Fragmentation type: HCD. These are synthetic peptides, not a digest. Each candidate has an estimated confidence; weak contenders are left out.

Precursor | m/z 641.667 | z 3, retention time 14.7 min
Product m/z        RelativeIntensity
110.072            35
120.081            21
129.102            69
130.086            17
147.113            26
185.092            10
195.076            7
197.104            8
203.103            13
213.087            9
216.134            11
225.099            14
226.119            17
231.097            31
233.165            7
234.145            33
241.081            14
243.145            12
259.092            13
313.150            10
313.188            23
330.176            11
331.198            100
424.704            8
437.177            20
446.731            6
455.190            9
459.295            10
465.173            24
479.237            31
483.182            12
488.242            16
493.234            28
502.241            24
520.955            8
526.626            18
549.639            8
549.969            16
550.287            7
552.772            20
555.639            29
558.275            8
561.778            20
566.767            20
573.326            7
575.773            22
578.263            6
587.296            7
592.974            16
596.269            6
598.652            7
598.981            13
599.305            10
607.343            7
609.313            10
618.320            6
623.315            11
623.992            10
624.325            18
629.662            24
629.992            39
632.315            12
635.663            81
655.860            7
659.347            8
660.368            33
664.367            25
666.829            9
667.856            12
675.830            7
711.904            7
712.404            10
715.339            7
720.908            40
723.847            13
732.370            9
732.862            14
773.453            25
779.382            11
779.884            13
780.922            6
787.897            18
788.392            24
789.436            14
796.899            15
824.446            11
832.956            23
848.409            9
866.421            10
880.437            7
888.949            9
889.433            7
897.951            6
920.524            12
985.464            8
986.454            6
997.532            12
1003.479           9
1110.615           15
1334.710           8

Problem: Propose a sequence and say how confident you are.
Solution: EESHLNRHFISNKPSK
Match confidence: 99%
Alternative assignments: n/a

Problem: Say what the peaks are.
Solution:
  147.113 y1+
  234.145 y2+
  331.198 y3+
  459.295 y4+
  573.326 y5+
  660.368 y6+
  773.453 y7+
  920.524 y8+
  607.343 y10++
  664.367 y11++
  720.908 y12++
  789.436 y13++
  526.626 y13+++
  832.956 y14++
  555.639 y14+++
  598.652 y15+++
  259.092 b2+
  483.182 b4+
  596.269 b5+
  866.421 b7+
  1003.479 b8+
  502.241 b8++
  575.773 b9++
  632.315 b10++
  675.830 b11++
  732.862 b12++
  796.899 b13++
  888.949 b15++
  129.102 y1-H2O+
  130.086 y1-NH3+
  216.134 y2-H2O+
  313.188 y3-H2O+
  655.860 y11-NH3++
  711.904 y12-H2O++
  712.404 y12-NH3++
  780.922 y13-NH3++
  824.446 y14-NH3++
  241.081 b2-H2O+
  465.173 b4-H2O+
  578.263 b5-H2O+
  848.409 b7-H2O+
  424.704 b7-H2O++
  985.464 b8-H2O+
  986.454 b8-NH3+
  493.234 b8-H2O++
  566.767 b9-H2O++
  623.315 b10-H2O++
  666.829 b11-H2O++
  723.847 b12-H2O++
  787.897 b13-H2O++
  788.392 b13-NH3++
  880.437 b15-NH3++
  231.097 a2+
  455.190 a4+
  635.663 p-H2O+++
  185.092 internal PS
  197.104 internal SH-CO
  225.099 internal SH
  243.145 internal NK
  330.176 internal SNK
  110.072 immonium H
  120.081 immonium F
  598.981 y15+++ M+1